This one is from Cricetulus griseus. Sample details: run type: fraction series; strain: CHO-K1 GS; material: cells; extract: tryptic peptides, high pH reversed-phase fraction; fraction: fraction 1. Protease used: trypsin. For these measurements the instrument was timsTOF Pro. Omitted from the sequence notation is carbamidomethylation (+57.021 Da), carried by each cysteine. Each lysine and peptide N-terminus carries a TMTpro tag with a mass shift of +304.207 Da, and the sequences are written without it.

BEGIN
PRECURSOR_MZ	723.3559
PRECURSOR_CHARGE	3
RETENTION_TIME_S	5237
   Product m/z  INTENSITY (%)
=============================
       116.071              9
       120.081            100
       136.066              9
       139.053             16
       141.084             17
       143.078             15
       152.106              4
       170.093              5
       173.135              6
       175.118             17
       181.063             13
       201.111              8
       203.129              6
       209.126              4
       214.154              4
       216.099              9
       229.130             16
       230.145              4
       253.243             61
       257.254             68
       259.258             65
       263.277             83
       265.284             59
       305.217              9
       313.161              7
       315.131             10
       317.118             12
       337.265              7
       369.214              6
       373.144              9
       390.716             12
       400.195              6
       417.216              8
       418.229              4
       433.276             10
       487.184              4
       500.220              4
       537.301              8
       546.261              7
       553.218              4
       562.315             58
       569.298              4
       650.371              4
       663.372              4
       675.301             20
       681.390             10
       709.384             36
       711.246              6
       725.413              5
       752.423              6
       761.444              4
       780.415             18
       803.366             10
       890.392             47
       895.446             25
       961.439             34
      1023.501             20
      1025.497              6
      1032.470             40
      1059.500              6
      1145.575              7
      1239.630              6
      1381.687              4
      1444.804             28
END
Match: QEFADQLAASQEENQR
ID confidence: 0.99
Mods: only the fixed ones
Chemical formula: C84[13C]7H143N25[15N]2O34
Theoretical neutral mass: 2167.0466 Da
Mass error: -0.3 ppm
Matched intensity: 44%
Order not shown by the fragments: N14-Q15
Ion assignments:
imm. F	120.08
b2	562.32
y7	890.39
y9	1032.47
b3	709.38
y8	961.44
b5	895.45
y5	675.30
b6	1023.50
b4	780.42
y1	175.12
ADQ internal	315.13
a3	681.39
y6	803.37
b1	433.28
SQ internal	216.10
y3	417.22
y10	1145.58
y4	546.26
y3-NH3	400.20
a4	752.42